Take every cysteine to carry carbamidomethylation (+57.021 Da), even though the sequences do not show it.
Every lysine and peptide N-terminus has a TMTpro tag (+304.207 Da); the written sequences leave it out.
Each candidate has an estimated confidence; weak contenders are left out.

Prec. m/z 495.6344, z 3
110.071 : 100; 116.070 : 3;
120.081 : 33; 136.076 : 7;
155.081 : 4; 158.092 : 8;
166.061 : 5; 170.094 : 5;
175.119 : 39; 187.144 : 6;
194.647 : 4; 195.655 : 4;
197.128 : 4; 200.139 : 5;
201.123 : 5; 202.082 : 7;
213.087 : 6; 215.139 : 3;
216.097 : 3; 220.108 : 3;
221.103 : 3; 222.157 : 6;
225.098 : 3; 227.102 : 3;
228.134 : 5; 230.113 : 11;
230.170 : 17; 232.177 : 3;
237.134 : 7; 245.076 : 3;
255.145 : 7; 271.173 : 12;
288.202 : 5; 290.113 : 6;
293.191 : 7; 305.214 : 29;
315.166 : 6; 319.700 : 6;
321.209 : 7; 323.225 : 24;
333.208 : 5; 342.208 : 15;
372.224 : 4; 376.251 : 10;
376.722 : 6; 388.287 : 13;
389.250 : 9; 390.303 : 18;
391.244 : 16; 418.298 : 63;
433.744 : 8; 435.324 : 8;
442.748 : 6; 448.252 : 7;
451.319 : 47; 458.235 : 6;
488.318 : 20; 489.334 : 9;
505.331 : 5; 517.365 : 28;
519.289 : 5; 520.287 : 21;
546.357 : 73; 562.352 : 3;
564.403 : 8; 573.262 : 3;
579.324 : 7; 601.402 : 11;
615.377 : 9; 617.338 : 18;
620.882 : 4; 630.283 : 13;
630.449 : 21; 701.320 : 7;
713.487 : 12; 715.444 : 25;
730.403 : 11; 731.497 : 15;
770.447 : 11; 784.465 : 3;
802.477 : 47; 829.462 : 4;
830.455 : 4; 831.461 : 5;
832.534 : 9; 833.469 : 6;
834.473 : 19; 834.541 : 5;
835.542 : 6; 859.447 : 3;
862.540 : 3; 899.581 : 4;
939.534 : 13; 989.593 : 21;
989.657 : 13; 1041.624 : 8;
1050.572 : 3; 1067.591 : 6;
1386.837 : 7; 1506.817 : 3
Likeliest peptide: IQHSNIVTLR
Certainty: almost certain, 99%
Modifications: only the fixed ones
Calculated mass: 1483.8796 Da
Intensity explained: 49%
Backbone bonds with an ion: 9 of 9
Order not fixed by the main ion series: none
Peak assignments:
* 175.12 = y1
* 288.20 = y2
* 389.25 = y3
* 488.32 = y4
* 601.40 = y5
* 715.44 = y6
* 802.48 = y7
* 939.53 = y8
* 1067.59 = y9
* 418.30 = b1
* 546.36 = b2
* 342.21 = b3++
* 770.45 = b4
* 442.75 = b5++
* 158.09 = y1-NH3
* 271.17 = y2-NH3
* 372.22 = y3-NH3
* 784.47 = y7-H2O
* 1050.57 = y9-NH3
* 333.21 = b3-H2O++
* 376.72 = b4-H2O++
* 433.74 = b5-H2O++
* 390.30 = a1
* 187.14 = int(TL-CO)
* 197.13 = int(TL-H2O)
* 200.14 = int(NI-CO)
* 201.12 = int(VT)
* 202.08 = int(SN)
* 215.14 = int(TL)
* 225.10 = int(HS)
* 228.13 = int(NI)
* 315.17 = int(SNI)
* 110.07 = imm H
* 305.21 = whole tag

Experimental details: The biological material was derived from Mus musculus. Sample conditions: material: chondrocytes; extract: total protein (unenriched); fraction: 09. Proteins were proteolysed with trypsin. The mass spectrometer used for acquisition was Orbitrap Fusion Lumos.